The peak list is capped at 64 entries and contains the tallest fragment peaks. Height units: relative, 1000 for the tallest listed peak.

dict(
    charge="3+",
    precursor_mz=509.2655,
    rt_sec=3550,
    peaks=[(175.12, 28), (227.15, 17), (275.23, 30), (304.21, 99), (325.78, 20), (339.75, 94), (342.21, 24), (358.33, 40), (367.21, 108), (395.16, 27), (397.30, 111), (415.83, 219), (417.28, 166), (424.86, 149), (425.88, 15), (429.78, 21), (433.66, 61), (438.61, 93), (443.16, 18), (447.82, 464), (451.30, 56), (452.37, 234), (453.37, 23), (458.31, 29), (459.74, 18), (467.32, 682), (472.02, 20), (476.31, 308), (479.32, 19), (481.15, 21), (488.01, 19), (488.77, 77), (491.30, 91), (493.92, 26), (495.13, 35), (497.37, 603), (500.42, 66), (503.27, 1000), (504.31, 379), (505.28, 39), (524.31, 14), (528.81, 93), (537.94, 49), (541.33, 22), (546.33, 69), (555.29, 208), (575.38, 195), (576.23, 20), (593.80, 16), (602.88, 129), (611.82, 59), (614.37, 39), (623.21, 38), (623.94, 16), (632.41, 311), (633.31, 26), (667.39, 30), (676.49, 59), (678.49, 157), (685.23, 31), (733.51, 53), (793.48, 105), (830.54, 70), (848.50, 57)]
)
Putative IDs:
1. (tmtpro)-FPEDTGASLER, 0.99
PTMs: a TMTpro tag on the N-terminus; Calculated mass: 1524.7745 Da; Mass error: +0.1 ppm; Protein: Glycosyl hydrolase (DEJ46_34630, A0A5P2B1J3); Residues: 83-93; Taxon: Streptomyces venezuelae; Measured neutral mass: 1524.775 Da; Order not shown by the fragments: P2-E3
Marked peaks: b6-H2O++ at 467.32, b5++ at 447.82, y4 at 504.31, y6 at 632.41, b6++ at 476.31, b1 at 452.37, y8-H2O++ at 415.83, b8++ at 555.29, y5 at 575.38, y3 at 417.28, b3 at 678.49, y8++ at 424.86, b9-H2O++ at 602.88, b4++ at 397.30, y7++ at 367.21, b4 at 793.48, y2 at 304.21, b3++ at 339.75, y10-H2O++ at 528.81, b8-H2O++ at 546.33, b10++ at 676.49, y8 at 848.50, y7 at 733.51, y10++ at 537.94, y4 isotope at 505.28, y6-H2O at 614.37, b10-H2O++ at 667.39, y1 at 175.12, y6 isotope at 633.31, b1 isotope at 453.37, y5 isotope at 576.23

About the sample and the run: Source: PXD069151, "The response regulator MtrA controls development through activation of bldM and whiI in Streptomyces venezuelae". The sample was sourced from Streptomyces venezuelae. Sample details: strain: NRRL B-65442; material: mycelium from agar colonies; time: 5 days; mixed channels: wild type and mtrA deletion, each on MYM agar and R2YE agar; genome: NZ_CP018074.1. Proteolytic enzyme: trypsin. Precursors were fragmented using CID; instrument: Orbitrap Eclipse. Fragment tolerance: 0.5 m/z.